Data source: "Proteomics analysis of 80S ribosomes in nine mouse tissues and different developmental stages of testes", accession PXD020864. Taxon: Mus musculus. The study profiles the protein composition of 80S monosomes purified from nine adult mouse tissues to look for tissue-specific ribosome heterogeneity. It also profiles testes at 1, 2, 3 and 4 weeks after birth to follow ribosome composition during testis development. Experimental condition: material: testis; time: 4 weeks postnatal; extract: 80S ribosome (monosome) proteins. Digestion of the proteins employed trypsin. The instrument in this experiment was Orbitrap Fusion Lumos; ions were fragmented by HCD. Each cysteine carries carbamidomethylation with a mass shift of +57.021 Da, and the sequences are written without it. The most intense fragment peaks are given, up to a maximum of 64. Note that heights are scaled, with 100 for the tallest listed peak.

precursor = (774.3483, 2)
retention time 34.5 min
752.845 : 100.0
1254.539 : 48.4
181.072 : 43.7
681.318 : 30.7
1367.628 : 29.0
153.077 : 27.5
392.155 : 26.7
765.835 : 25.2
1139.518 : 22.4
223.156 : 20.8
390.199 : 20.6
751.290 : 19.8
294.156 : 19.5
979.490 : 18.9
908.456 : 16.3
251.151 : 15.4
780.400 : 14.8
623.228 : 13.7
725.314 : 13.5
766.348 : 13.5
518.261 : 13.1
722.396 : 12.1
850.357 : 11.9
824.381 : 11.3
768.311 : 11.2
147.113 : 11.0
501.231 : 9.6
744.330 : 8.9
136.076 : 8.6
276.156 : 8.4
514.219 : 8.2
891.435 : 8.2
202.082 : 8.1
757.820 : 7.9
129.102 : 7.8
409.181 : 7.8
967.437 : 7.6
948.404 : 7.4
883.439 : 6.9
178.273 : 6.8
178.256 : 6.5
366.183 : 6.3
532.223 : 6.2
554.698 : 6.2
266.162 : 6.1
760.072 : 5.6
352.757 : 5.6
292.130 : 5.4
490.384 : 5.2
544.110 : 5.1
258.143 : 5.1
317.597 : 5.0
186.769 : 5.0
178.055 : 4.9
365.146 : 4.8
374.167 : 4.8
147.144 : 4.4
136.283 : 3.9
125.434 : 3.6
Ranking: {"(+43.01)-HIDCAQVYQNEK": "90%"}
Modified residues: carbamylation on the N-terminus
Monoisotopic mass: 1546.6834 Da
Explained intensity: 52%
Bond coverage: 11 of 11
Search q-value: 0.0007
Measured neutral mass: 1546.682 Da
Ion assignments: {"147.113": "y1", "276.156": "y2", "390.199": "y3", "518.261": "y4", "681.318": "y5", "908.456": "y7", "979.490": "y8", "1139.518": "y9", "1254.539": "y10", "1367.628": "y11", "181.072": "b1", "294.156": "b2", "409.181": "b3", "768.311": "b6", "129.102": "y1-H2O", "258.143": "y2-H2O", "501.231": "y4-NH3", "751.290": "b6-NH3", "850.357": "b7-NH3", "153.077": "a1", "266.162": "a2", "765.835": "precursor-NH3 2+", "292.130": "internal YQ", "136.076": "imm Y"}